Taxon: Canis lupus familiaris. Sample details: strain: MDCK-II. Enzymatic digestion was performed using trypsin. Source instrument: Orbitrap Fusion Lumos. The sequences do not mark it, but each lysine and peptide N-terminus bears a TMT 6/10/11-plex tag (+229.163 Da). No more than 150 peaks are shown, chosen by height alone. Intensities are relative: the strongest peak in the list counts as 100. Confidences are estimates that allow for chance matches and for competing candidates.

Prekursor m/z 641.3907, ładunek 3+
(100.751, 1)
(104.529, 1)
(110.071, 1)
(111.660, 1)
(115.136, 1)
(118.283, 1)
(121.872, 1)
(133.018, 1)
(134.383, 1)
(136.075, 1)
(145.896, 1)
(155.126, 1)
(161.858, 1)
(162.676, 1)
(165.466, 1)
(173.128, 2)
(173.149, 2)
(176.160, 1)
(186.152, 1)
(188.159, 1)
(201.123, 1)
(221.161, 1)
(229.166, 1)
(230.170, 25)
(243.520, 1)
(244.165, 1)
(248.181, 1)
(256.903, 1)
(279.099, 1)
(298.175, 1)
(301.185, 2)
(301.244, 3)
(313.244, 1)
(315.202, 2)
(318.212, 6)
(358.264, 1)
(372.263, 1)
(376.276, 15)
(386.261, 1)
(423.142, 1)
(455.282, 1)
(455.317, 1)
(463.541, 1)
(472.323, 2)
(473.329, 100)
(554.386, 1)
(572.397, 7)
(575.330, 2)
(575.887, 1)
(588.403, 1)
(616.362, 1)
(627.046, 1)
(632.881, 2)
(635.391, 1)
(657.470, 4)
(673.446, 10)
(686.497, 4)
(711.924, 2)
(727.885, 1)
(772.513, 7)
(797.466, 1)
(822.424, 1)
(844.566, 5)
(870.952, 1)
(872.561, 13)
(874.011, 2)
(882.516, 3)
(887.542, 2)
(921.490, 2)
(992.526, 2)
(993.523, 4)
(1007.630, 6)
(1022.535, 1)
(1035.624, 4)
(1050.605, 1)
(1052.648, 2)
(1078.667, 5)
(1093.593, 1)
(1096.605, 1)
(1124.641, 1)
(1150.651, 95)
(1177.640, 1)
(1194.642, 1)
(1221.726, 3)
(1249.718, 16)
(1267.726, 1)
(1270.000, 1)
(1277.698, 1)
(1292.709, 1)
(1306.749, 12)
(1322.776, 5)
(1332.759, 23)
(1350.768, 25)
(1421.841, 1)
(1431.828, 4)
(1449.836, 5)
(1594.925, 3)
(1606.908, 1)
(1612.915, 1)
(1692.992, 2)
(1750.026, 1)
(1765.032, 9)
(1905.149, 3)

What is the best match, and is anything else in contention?
VKGEYDVTVPK
Confidence: 99%

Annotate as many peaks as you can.
y1	376.276
y2	473.329
y3	572.397
y4	673.446
y5	772.513
y6	887.542
y7	1050.605
y10²⁺	797.466
b2	686.497
b3²⁺	372.263
b4	872.561
b5	1035.624
b6	1150.651
b7	1249.718
b8	1350.768
b9	1449.836
y1-H2O	358.264
y2-H2O	455.317
y3-H2O	554.386
b7-H2O²⁺	616.362
b8-H2O	1332.759
b9-H2O	1431.828
a1	301.244
a4	844.566
a5	1007.630
a7	1221.726
a8	1322.776
a9	1421.841
prec-H2O³⁺	635.391
internal VT-CO	173.128
internal VT	201.123
internal YD	279.099
internal TVP	298.175
imm(Y)	136.075
cleaved tag	230.170

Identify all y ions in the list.
y1, y2, y3, y4, y5, y6, y7 and y10.